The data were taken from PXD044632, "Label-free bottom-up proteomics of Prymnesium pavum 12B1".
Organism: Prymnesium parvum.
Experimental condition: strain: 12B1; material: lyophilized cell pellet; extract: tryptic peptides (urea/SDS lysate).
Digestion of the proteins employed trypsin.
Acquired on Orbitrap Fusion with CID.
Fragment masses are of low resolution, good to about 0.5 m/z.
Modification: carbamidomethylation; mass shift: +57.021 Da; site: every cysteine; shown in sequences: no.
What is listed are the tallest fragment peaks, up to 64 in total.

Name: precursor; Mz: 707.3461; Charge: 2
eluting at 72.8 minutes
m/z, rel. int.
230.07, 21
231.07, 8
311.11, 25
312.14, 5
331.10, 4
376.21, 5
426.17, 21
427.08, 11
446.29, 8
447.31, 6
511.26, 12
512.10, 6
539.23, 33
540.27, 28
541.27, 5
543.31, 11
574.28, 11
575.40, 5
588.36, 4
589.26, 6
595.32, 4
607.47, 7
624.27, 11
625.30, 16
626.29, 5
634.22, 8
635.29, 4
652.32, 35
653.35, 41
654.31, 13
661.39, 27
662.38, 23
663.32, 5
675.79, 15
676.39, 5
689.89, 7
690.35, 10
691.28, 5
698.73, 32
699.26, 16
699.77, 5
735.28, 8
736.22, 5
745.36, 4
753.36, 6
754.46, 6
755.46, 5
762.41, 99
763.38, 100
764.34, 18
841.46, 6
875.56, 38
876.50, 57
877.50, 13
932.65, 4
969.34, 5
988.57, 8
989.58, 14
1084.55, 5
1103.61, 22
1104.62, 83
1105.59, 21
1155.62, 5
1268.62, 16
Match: YM[+15.9949]DLITSQDALK, firm
Calculated mass: 1412.6857 Da | Mass error: -5.7 ppm | Cleavages seen: 7 of 11 | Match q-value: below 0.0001 | Protein's organism: Prymnesium parvum | Measured neutral mass: 1412.678 Da | Order not fixed by the main ion series: Y1-M2, D9-K12
Peak identities: y4 = 446.29 | y5 = 574.28 | y6 = 661.39 | y7 = 762.41 | y8 = 875.56 | y9 = 988.57 | y10 = 1103.61 | b2 = 311.11 | b3 = 426.17 | b4 = 539.23 | b5 = 652.32 | b6 = 753.36 | y7-NH3 = 745.36 | y10-H2O^2+ = 543.31 | b5-H2O = 634.22 | b6-H2O = 735.28 | a4 = 511.26 | a5 = 624.27 | p-H2O^2+ = 698.73 | y5 isotope = 575.40 | b6-H2O isotope = 736.22